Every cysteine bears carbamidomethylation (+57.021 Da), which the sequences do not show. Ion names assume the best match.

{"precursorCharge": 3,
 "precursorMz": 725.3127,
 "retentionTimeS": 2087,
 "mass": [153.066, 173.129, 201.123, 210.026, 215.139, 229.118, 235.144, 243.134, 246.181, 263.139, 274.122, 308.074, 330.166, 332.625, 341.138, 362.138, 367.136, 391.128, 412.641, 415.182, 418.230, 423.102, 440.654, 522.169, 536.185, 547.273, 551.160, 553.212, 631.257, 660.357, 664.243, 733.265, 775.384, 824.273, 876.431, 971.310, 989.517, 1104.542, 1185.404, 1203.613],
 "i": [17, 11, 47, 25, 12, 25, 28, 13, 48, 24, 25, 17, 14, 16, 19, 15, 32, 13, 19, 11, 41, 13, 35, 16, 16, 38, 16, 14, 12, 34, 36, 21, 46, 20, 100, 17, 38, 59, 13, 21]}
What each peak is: 201.123 -> int DI-CO | 215.139 -> int IT | 229.118 -> int DI | 243.134 -> int IE | 246.181 -> y2 | 274.122 -> b2 | 308.074 -> int CM(ox) | 330.166 -> int DIT | 362.138 -> int M(ox)VD | 391.128 -> int M(ox)DQ | 415.182 -> int DIEG | 418.230 -> y4 | 423.102 -> int CM(ox)D | 522.169 -> int CM(ox)VD | 536.185 -> b4 | 547.273 -> y5 | 551.160 -> int CM(ox)DQ | 660.357 -> y6 | 664.243 -> b5 | 775.384 -> y7 | 824.273 -> b6 | 876.431 -> y8 | 971.310 -> b7 | 989.517 -> y9 | 1104.542 -> y10 | 1185.404 -> b9 | 1203.613 -> y11
Sequences that fit:
* ICM(ox)DQCM(ox)VDITDIEGDVK (confidence 99%)
PTMs: oxidation on M3 and oxidation on M7
Monoisotopic mass: 2172.9047 Da
Source protein: Alanine racemase (Cthe_2697, A3DIW7)
Position in protein: 316-333
Organism: Acetivibrio thermocellus
Precursor neutral mass: 2172.916 Da
Order not fixed by the main ion series: I1-C2, M3-D4, G15-D16, V17-K18

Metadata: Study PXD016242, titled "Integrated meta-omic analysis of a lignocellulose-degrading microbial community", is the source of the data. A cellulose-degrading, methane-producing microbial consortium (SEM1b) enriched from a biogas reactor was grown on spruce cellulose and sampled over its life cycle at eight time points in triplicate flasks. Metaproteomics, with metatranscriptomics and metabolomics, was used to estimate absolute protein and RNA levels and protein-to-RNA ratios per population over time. Sample details: organism: SEM1b microbial consortium (Ruminiclostridium thermocellum, Coprothermobacter proteolyticus, Methanothermobacter thermautotrophicus and others); material: cells from culture; medium: spruce cellulose medium; time: 38 h. Protein digestion was performed with trypsin. Peptides were fragmented with HCD and the spectra were recorded on Q Exactive.